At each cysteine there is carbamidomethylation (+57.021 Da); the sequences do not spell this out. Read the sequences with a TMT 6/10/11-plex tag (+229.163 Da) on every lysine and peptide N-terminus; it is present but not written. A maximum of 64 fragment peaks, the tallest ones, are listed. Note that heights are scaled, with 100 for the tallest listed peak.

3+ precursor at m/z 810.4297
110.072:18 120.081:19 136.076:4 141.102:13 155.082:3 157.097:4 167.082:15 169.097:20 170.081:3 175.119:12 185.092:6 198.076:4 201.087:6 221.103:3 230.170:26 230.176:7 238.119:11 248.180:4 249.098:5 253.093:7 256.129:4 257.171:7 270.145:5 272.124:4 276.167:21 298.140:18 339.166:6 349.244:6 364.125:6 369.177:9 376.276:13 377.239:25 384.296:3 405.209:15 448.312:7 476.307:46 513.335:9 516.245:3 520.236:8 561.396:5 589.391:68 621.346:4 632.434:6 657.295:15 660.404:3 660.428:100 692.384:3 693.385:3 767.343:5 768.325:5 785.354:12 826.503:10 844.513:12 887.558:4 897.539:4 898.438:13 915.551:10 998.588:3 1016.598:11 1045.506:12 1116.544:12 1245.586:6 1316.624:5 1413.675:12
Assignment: FVLAPSATPAEAFIQHDETR
Certainty: confident
Precursor error: +3.4 ppm
Share of listed intensity explained: 88%
Cleavages seen: 18 of 19
Protein match: Protein arginine methyltransferase NDUFAF7, mitochondrial (NDUFAF7, Q7L592)
Location: 250-269
Protein's organism: Homo sapiens
Ion assignments: 175.119: y(1) | 276.167: y(2) | 405.209: y(3) | 520.236: y(4) | 657.295: y(5) | 785.354: y(6) | 898.438: y(7) | 1045.506: y(8) | 1116.544: y(9) | 1245.586: y(10) | 1316.624: y(11) | 1413.675: y(12) | 377.239: b(1) | 476.307: b(2) | 589.391: b(3) | 660.428: b(4) | 844.513: b(6) | 915.551: b(7) | 1016.598: b(8) | 767.343: y(6)-H2O | 768.325: y(6)-NH3 | 826.503: b(6)-H2O | 897.539: b(7)-H2O | 998.588: b(8)-H2O | 349.244: a(1) | 448.312: a(2) | 561.396: a(3) | 632.434: a(4) | 887.558: a(7) | 141.102: AP-CO internal | 157.097: PS-CO internal | 167.082: PS-H2O internal | 169.097: AP internal | 185.092: PS internal | 201.087: AE internal | 238.119: APS-H2O internal | 253.093: HD internal | 256.129: APS internal | 270.145: ATP internal | 272.124: AEA internal | 298.140: PAE internal | 369.177: PAEA internal | 516.245: PAEAF internal | 110.072: immonium H | 120.081: immonium F | 230.170: tag ion

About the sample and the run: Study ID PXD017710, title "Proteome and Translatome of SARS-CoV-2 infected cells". Species sampled: Homo sapiens. The sample: run type: fraction series; material: cells; fraction: 5. Proteins were proteolysed with trypsin. Instrument: Q Exactive HF (fragmentation by HCD).